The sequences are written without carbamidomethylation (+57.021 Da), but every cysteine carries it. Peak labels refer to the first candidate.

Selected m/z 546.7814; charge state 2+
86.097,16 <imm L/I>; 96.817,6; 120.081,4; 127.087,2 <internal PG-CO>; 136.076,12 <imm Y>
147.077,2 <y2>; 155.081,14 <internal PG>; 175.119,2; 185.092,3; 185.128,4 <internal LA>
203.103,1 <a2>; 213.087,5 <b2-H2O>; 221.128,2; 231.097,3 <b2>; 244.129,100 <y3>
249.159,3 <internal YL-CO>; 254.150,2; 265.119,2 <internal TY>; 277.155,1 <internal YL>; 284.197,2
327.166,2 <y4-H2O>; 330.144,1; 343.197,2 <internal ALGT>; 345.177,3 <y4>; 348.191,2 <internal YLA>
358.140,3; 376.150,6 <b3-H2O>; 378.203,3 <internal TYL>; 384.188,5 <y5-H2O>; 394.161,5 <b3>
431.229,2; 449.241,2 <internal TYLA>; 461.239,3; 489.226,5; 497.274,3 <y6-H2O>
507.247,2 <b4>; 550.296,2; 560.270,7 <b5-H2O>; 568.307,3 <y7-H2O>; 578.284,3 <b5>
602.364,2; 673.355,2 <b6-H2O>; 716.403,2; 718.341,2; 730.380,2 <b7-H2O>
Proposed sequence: ETYLALGTPGA (prob. 99%)
Modified residues: none | Molecular formula: C49H77N11O17 | Error: -1.5 ppm | Neutral mass: 1091.548 Da | Peptide ends: one end was not made by the enzyme | Order not shown by the fragments: E1-T2, L6-G7, G10-A11

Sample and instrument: Sample details: organism: Synechococcus; treatment: uninfected. Peptides were generated by digestion with trypsin. The instrument was Q Exactive, and the fragmentation method was HCD.